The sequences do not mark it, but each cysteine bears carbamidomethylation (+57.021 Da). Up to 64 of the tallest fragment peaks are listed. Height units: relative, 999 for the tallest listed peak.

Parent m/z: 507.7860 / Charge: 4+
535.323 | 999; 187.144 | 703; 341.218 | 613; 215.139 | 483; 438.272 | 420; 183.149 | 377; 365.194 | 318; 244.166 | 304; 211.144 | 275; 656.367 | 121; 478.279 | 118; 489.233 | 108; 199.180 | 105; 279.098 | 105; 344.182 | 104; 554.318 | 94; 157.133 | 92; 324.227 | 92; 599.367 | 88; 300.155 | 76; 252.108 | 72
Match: TLEPLYDAIINHIPPPPK (strong)
Mods: none | Formula: C96H150N22O26 | Theoretical neutral mass: 2027.1092 Da | Intensity explained: 91% | Bond coverage: 7 of 17 | Protein: Large ribosomal subunit assembly factor BipA (typA, Q1D6Z7) | Organism: Myxococcus xanthus | Neutral mass: 2027.115 Da | Residues whose order the peaks leave open: T1-L2, P4-L5, Y6-I13, P17-K18
Peak annotations: 244.166 [y_2] | 341.218 [y_3] | 438.272 [y_4] | 535.323 [y_5] | 215.139 [b_2] | 344.182 [b_3] | 554.318 [b_5] | 187.144 [a_2] | 183.149 [int PL-CO] | 211.144 [int PL] | 252.108 [int NH] | 279.098 [int YD] | 300.155 [int DAI] | 365.194 [int INH] | 478.279 [int IINH] | 489.233 [int PLYD]

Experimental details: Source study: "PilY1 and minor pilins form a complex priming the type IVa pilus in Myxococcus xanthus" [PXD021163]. Source species: Myxococcus xanthus DK 1622. Protease: trypsin. Data acquired on Q Exactive.